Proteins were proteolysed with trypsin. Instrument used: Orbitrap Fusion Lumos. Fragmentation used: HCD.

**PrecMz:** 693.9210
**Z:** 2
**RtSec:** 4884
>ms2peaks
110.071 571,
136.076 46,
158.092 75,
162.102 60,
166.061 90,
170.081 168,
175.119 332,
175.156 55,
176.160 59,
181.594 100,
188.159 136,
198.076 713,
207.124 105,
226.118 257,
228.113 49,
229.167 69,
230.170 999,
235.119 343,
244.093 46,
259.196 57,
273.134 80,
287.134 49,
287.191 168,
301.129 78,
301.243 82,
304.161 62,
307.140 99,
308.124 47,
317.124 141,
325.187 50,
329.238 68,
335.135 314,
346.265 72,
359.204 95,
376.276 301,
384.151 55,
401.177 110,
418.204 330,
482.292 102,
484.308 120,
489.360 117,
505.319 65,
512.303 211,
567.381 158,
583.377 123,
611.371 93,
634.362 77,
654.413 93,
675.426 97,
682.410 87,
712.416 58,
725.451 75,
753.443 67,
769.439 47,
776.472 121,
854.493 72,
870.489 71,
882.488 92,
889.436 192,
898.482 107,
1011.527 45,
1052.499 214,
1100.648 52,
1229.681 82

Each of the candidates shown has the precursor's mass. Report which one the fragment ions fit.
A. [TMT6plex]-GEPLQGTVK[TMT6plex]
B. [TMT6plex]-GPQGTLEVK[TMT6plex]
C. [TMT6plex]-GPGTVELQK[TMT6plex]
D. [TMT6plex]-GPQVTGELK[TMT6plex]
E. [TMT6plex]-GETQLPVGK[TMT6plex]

Choice D, [TMT6plex]-GPQVTGELK[TMT6plex].

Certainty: secure, 99%
Peaks accounted for:
376.276  y1
489.360  y2
675.426  y4
776.472  y5
1100.648  y8
287.191  b1
512.303  b3
611.371  b4
712.416  b5
769.439  b6
898.482  b7
259.196  a1
484.308  a3
583.377  a4
870.489  a7
230.170  whole tag